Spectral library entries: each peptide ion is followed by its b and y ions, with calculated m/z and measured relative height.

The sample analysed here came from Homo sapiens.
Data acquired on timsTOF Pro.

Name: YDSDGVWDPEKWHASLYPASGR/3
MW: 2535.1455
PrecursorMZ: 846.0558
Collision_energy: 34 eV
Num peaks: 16
279.098 43 b2
481.157 53 b4
529.773 100 y10^2
622.812 65 y11^2
637.246 49 b6
650.326 51 y6
799.907 55 y14^2
823.326 56 b7
843.863 43 b14^2
850.442 50 y8
857.421 36 y15^2
887.379 48 b15^2
950.460 47 y16^2
1086.019 50 y19^2
1109.497 39 b19^2
1244.617 36 y11

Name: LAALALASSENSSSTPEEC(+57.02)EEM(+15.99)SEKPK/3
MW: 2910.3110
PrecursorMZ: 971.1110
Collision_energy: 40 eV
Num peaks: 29
244.166 77 y2
256.166 49 b3
368.189 76 y6^2
369.250 75 b4
372.261 25 y3
432.710 77 y7^2
440.287 100 b5
553.371 83 b6
577.247 48 y9^2
588.335 32 y5
624.408 76 b7
711.440 15 b8
735.371 46 y6
754.816 36 y12^2
798.472 34 b9
805.340 39 y13^2
892.372 24 y15^2
927.515 40 b10
1041.557 45 b11
1057.430 34 y18^2
1100.946 31 y19^2
1128.589 9 b12
1144.463 39 y20^2
1179.981 74 y21^2
1215.622 8 b13
1236.523 70 y22^2
1272.042 57 y23^2
1403.701 37 b15
1508.624 46 y12

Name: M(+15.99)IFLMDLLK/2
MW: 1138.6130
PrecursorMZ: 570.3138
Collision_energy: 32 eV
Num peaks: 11
260.197 28 y2
261.127 69 b2
373.281 85 y3
408.195 58 b3
488.308 47 y4
619.348 55 y5
652.320 75 b5
732.432 29 y6
767.347 10 b6
879.501 100 y7
992.585 36 y8